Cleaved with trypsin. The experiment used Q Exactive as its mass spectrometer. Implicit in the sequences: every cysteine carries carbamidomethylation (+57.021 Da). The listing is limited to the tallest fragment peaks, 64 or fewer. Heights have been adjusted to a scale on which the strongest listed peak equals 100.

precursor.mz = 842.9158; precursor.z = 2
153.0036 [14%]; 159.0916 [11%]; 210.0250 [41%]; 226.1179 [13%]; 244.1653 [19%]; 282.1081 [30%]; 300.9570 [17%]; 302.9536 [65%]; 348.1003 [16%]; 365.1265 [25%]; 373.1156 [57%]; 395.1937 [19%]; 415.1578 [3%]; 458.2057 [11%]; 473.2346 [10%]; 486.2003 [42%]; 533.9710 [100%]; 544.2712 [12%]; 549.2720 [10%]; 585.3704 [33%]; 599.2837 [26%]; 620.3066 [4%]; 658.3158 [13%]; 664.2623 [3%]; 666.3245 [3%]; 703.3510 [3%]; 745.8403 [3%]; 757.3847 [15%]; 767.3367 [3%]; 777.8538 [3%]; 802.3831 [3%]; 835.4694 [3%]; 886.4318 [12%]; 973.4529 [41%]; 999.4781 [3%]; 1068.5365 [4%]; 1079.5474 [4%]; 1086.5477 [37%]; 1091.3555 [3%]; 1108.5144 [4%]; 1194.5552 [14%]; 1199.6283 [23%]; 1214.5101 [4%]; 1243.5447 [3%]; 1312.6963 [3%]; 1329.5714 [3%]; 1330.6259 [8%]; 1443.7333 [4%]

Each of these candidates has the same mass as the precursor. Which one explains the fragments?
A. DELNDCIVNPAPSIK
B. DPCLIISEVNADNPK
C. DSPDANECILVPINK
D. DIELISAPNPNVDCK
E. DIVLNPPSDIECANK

B.

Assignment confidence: confident, 99%
Annotated peaks: 244.1653: y2; 373.1156: b3; 415.1578: int NADN; 458.2057: a4; 473.2346: y4; 486.2003: b4; 544.2712: y5; 599.2837: b5; 658.3158: y6; 757.3847: y7; 886.4318: y8; 973.4529: y9; 1068.5365: y10-H2O; 1086.5477: y10; 1199.6283: y11; 1312.6963: y12